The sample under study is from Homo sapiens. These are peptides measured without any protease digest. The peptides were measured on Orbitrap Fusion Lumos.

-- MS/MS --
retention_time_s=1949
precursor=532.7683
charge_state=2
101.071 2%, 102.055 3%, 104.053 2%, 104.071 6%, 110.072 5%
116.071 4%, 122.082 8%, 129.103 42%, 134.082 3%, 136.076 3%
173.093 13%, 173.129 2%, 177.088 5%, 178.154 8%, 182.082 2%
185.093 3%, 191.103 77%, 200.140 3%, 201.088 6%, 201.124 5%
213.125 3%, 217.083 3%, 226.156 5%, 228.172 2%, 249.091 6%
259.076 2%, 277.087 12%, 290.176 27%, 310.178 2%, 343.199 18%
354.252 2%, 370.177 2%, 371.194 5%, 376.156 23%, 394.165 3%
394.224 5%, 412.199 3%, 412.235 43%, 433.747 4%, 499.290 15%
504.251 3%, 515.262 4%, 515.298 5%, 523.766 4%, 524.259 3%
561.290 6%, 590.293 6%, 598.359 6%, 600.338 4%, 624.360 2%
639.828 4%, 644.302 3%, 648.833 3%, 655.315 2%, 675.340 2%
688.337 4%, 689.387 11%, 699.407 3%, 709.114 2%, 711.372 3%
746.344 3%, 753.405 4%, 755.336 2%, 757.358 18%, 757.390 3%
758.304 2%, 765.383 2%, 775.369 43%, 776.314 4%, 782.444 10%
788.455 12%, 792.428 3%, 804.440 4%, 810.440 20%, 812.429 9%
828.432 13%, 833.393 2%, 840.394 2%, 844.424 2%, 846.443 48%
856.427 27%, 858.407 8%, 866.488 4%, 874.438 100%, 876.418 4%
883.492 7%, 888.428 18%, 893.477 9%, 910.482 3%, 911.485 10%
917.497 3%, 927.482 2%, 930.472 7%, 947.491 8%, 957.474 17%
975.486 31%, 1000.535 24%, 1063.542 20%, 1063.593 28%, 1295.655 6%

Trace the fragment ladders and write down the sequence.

The precursor's neutral mass is 1063.522 Da, given m/z 532.7683 and charge 2+.

y ions: C-terminus first, starting mass water plus a proton (19.018):
y2 191.103: +172.085 = a gap, perhaps A + T
y? 561.290: +370.187 = residues not identified by this step
y? 689.387: +128.097 = K
y? 788.455: +99.068 = V
y? 917.497: +129.042 = E
Step from the last y ion to MH+: 147.03 = M(+15.99)

We read the b series from the N-terminus, starting from a proton (1.007):
b2 277.087: +276.080 = a gap, perhaps E + M(+15.99)
b3 376.156: +99.069 = V
b4 504.251: +128.095 = K
b6 688.337: +184.086 = a gap, perhaps P + S
b7 775.369: +87.032 = S
b8 874.438: +99.069 = V
b9 975.486: +101.048 = T
From: last b ion; to: whole peptide (MH+ - H2O); difference: 71.03 = A

Reading, N- to C-terminus: M(ox)EVK[gap 184.086]SVTA (unresolved stretches are given as masses).

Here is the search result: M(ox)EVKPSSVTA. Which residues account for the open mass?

184.086: PS, 184.085 by calculation
The peptide's calculated mass is 1063.522 Da.

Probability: 0.99
Fragment assignments: 102.055 (immonium E) | 104.053 (immonium M) | 173.093 (y2-H2O+) | 173.129 (VT-CO internal) | 185.093 (PS internal) | 191.103 (y2+) | 201.124 (VT internal) | 226.156 (KP internal) | 228.172 (VK internal) | 249.091 (a2+) | 259.076 (b2-H2O+) | 277.087 (b2+) | 371.194 (PSSV internal) | 376.156 (b3+) | 504.251 (b4+) | 523.766 (prec-H2O++) | 524.259 (prec-NH3++) | 561.290 (y6+) | 688.337 (b6+) | 689.387 (y7+) | 711.372 (b7-CH4SO+) | 757.358 (b7-H2O+) | 775.369 (b7+) | 788.455 (y8+) | 810.440 (b8-CH4SO+) | 846.443 (a8+) | 856.427 (b8-H2O+) | 874.438 (b8+) | 911.485 (b9-CH4SO+) | 917.497 (y9+) | 947.491 (a9+) | 957.474 (b9-H2O+) | 975.486 (b9+)